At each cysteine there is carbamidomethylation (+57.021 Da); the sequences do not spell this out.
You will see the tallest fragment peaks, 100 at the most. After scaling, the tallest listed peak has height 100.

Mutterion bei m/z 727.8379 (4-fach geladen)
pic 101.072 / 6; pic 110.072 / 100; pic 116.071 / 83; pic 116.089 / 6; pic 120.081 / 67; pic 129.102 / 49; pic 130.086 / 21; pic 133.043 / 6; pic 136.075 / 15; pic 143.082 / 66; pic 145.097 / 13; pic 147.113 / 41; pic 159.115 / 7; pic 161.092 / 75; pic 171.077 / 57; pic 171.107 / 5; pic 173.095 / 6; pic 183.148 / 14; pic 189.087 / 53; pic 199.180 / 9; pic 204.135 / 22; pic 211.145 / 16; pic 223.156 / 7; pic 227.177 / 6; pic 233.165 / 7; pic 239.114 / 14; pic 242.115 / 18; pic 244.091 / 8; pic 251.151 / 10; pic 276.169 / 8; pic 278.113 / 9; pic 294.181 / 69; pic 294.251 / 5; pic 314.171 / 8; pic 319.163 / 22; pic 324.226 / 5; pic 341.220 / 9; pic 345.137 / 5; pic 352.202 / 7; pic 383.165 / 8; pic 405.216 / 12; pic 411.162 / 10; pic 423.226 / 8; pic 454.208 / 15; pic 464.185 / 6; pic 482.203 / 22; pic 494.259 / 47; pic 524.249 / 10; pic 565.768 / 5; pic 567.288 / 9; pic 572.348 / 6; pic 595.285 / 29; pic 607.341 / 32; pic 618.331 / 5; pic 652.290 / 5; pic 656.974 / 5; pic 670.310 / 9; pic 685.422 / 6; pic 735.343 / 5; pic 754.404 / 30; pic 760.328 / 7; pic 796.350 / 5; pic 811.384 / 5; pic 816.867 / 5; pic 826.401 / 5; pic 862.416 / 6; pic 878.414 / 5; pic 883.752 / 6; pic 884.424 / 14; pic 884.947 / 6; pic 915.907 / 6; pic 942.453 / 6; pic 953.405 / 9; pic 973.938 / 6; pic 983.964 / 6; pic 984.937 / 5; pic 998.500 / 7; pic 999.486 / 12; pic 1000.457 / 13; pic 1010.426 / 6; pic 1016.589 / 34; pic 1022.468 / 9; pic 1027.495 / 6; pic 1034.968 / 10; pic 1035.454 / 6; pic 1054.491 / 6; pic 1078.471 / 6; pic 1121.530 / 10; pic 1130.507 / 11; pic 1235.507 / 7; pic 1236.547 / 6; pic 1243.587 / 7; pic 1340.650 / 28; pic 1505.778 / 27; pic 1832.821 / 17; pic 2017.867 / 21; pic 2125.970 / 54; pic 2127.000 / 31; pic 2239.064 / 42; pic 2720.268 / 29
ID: STAGDTHLGGEDFDNRMVNHFIAEFK (prob. 0.99)
Chemical formula: C126H186N36O42S
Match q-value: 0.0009
Precursor neutral mass: 2907.322 Da
Residues the ladder does not order: S1-T2, G4-D5, T6-H7, G10-D12, F13-D14, N15-N19
Peak labels:
110.072 → imm. H
120.081 → imm. F
129.102 → y1-H2O
130.086 → y1-NH3
147.113 → y1
161.092 → a2
171.077 → b2-H2O
189.087 → b2
223.156 → int HL-CO
239.114 → int TH
242.115 → b3-H2O
244.091 → int AGD
251.151 → int HL
276.169 → y2-H2O
294.181 → y2
314.171 → int IAE
405.216 → y3-H2O
411.162 → int GDTH
423.226 → y3
494.259 → y4
607.341 → y5
754.404 → y6
826.401 → y21^3
883.752 → y23^3
884.424 → y14^2
1034.968 → y17^2
1054.491 → y18-H2O^2
1505.778 → y12
2017.867 → b19
2125.970 → y18
2239.064 → y19
2720.268 → y24

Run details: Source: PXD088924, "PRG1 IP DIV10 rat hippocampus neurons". This sample is of Rattus norvegicus origin. Sample conditions: material: primary hippocampal neurons, immunoprecipitate; time: 10 days in vitro. Cleaved with trypsin. MS instrument: Q Exactive HF-X. Charge deconvolution was applied to those fragments whose charge was readable.